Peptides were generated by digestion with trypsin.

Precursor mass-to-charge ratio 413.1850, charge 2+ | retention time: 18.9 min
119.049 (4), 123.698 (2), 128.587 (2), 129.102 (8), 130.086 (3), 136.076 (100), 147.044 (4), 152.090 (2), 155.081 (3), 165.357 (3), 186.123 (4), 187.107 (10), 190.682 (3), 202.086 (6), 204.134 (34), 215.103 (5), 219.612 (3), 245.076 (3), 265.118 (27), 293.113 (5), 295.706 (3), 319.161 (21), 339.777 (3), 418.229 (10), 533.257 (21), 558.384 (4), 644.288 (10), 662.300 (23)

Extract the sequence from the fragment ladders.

The precursor at m/z 413.1850, charge 2+, has a neutral mass of 824.355 Da.

y series, C-terminal residue first, counted from water plus a proton (19.018):
y2 204.134: +185.116 = tentatively G + K, order unknown
y3 319.161: +115.027 = D
y4 418.229: +99.068 = V
y5 533.257: +115.028 = D
y6 662.300: +129.043 = E
Final y -> MH+: 163.06 = Y

Result: YEDVD[185.116], incomplete where a mass is shown.

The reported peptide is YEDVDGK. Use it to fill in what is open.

GK accounts for the 185.116 gap (calc. 185.116).
The peptide's calculated mass is 824.355 Da.

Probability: 0.99
Identified fragments: {"204.134": "y2", "319.161": "y3", "418.229": "y4", "533.257": "y5", "662.300": "y6", "293.113": "b2", "129.102": "y1-H2O", "130.086": "y1-NH3", "186.123": "y2-H2O", "187.107": "y2-NH3", "644.288": "y6-H2O", "265.118": "a2", "215.103": "internal DV", "245.076": "internal ED", "136.076": "immonium Y"}